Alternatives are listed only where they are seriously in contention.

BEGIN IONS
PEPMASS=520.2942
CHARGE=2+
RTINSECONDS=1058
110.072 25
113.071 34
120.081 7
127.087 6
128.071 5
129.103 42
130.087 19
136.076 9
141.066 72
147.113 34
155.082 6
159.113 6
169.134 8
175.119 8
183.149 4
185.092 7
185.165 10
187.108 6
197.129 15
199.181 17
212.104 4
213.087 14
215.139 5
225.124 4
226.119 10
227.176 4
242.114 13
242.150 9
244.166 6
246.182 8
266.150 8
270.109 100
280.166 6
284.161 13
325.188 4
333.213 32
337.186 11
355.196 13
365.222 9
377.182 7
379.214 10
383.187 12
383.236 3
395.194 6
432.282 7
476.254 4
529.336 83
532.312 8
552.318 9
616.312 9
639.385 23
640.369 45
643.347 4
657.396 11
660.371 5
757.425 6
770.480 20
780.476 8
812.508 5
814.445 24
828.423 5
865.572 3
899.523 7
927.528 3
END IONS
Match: [+26.0157]-GGEIQPVSVK, probability 90%
Modifications: an acetaldehyde adduct on the N-terminus
Calculated mass: 1038.5710 Da
Error: +2.8 ppm
Intensity explained: 67%
Order not shown by the fragments: G1-G2
Annotation:
- 147.113: y1
- 246.182: y2
- 333.213: y3
- 432.282: y4
- 529.336: y5
- 657.396: y6
- 770.480: y7
- 899.523: y8
- 141.066: b2
- 270.109: b3
- 129.103: y1-H2O
- 130.087: y1-NH3
- 639.385: y6-H2O
- 640.369: y6-NH3
- 113.071: a2
- 242.114: a3
- 159.113: internal-VS-CO
- 169.134: internal-PV-CO
- 187.108: internal-VS
- 197.129: internal-PV
- 226.119: internal-QP
- 242.150: internal-IQ
- 266.150: internal-PVS-H2O
- 284.161: internal-PVS
- 325.188: internal-QPV

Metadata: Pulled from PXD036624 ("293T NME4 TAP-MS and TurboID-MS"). Species: Homo sapiens. Conditions of this sample: strain: HEK293T; material: cells; treatment: bait: NME4. Digestion of the proteins employed trypsin. Instrument and fragmentation method: Q Exactive HF, HCD.